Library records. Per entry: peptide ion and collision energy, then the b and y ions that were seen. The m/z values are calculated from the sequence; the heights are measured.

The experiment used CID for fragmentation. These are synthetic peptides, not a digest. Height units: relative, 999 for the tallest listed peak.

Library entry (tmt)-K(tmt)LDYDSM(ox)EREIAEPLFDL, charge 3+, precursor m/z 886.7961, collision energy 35
394.197 29 y3+
408.273 157 b3++
547.318 128 b5++
587.428 43 b1+
604.334 200 y5+
664.352 29 b7++
666.346 14 y11++
700.512 14 b2+
728.873 86 b8++
733.377 14 y6+
783.379 43 y13++
806.924 71 b9++
815.539 57 b3+
871.445 29 b10++
927.987 71 b11++
963.506 185 b12++
1028.027 999 b13++
1076.553 29 b14++
1093.629 43 b5+
1133.095 485 b15++
1202.642 14 y10+
1206.630 171 b16++
1264.143 71 b17++
1565.752 14 y13+
1843.842 14 y15+

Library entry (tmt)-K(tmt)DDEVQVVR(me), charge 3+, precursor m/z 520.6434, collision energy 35
189.135 140 y1+
294.218 30 b1++
307.703 10 y5++
351.731 549 b2++
387.271 20 y3+
409.245 999 b3++
473.766 250 b4++
487.251 20 y8++
515.330 240 y4+
587.428 519 b1+
614.398 80 y5+
636.864 599 b7++
686.398 320 b8++
702.455 549 b2+
743.441 240 y6+
858.468 110 y7+

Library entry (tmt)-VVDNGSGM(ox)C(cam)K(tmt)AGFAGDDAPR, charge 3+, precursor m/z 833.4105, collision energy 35
329.239 59 b1+
343.209 470 y3+
458.236 353 y4+
543.334 411 b3+
761.892 59 b10++
797.410 59 b11++
899.455 59 b13++
905.411 118 y9+
976.448 59 y10+
978.449 411 y17++
1020.998 294 b16++
1078.511 999 b17++
1085.496 118 y19++
1114.030 118 b18++